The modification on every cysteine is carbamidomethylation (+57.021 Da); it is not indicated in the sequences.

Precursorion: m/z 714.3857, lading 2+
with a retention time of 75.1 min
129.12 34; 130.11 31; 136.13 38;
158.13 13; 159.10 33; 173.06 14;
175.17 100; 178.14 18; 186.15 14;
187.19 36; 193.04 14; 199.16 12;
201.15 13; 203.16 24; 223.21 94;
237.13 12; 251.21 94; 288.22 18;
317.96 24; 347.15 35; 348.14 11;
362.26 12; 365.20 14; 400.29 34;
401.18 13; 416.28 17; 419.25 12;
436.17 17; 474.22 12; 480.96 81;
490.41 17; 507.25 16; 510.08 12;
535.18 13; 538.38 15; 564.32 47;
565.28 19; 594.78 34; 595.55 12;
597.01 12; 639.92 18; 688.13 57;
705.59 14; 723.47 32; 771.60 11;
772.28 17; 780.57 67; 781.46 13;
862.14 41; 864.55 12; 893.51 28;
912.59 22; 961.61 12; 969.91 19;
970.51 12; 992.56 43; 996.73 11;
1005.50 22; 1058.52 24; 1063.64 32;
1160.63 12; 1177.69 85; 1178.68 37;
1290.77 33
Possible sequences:
* HLNAVITDLFER	99%
Bond coverage: 8 of 11; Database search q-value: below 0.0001; Protein's organism: Mycolicibacterium smegmatis
Peak assignments: {"158.13": "y1-NH3", "175.17": "y1", "223.21": "a2", "251.21": "b2", "347.15": "b3-H2O", "365.20": "b3", "419.25": "b4-NH3", "436.17": "b4", "564.32": "y4", "565.28": "y4 isotope", "705.59": "precursor-H2O++", "780.57": "y6", "781.46": "y6 isotope", "864.55": "b8", "893.51": "y7", "992.56": "y8", "1063.64": "y9", "1160.63": "y10-NH3", "1177.69": "y10", "1178.68": "y10 isotope", "1290.77": "y11"}

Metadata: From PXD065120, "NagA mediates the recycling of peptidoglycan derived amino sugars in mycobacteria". Species sampled: Mycolicibacterium smegmatis. Recorded for this sample: material: whole cells; medium: Middlebrook 7H9; time: mid-exponential phase (OD600 0.8); genotype: wild type. The proteins underwent trypsin digestion. MS/MS acquired on Orbitrap Fusion. Fragments were measured at unit resolution, so match them within 0.5 m/z.